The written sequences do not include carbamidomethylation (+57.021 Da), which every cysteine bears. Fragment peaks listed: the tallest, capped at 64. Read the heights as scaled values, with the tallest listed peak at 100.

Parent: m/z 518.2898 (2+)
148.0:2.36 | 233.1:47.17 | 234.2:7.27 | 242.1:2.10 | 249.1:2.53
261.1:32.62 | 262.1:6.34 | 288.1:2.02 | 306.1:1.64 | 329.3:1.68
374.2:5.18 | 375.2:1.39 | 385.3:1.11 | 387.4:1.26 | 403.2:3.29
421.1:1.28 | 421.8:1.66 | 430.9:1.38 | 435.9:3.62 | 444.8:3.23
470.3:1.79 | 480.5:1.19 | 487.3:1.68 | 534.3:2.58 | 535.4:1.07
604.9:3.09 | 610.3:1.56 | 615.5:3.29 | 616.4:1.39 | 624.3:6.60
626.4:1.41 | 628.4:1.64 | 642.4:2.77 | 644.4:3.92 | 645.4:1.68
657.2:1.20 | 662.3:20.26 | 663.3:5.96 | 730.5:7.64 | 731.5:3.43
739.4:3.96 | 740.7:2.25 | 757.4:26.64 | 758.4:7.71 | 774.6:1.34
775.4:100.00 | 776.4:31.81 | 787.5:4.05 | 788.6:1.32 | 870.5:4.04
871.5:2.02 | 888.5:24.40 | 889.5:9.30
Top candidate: FLLKLDGTE
Match probability: 0.99
Not ruled out: none
Mods: none
Organism: Schizosaccharomyces pombe
Measured neutral mass: 1034.565 Da
Order not shown by the fragments: F1-L2
Marked peaks: 148.0 [y1+] | 233.1 [a2+] | 249.1 [y2+] | 261.1 [b2+] | 288.1 [y3-H2O+] | 306.1 [y3+] | 374.2 [b3+] | 375.2 [b3+ isotope] | 403.2 [y4-H2O+] | 534.3 [y5+] | 535.4 [y5+ isotope] | 615.5 [b5+] | 616.4 [b5+ isotope] | 644.4 [y6-H2O+] | 645.4 [y6-H2O+ isotope] | 662.3 [y6+] | 663.3 [y6+ isotope] | 730.5 [b6+] | 731.5 [b6+ isotope] | 757.4 [y7-H2O+] | 775.4 [y7+] | 776.4 [y7+ isotope] | 787.5 [b7+] | 788.6 [b7+ isotope] | 888.5 [y8+ or b8+]

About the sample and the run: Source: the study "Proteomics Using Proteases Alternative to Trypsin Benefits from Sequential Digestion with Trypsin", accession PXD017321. Biological source: Schizosaccharomyces pombe OY26. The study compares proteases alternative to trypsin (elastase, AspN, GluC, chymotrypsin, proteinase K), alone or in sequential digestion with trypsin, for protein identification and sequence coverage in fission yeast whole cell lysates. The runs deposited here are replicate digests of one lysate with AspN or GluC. Conditions of this sample: strain: oy26; material: whole cell lysate; extract: in-gel digest with GluC. The peptides come from proteins digested with Glu-C. Tandem mass spectra were obtained on LTQ Orbitrap Elite by means of CID fragmentation. Fragment masses are of low resolution, good to about 0.5 m/z.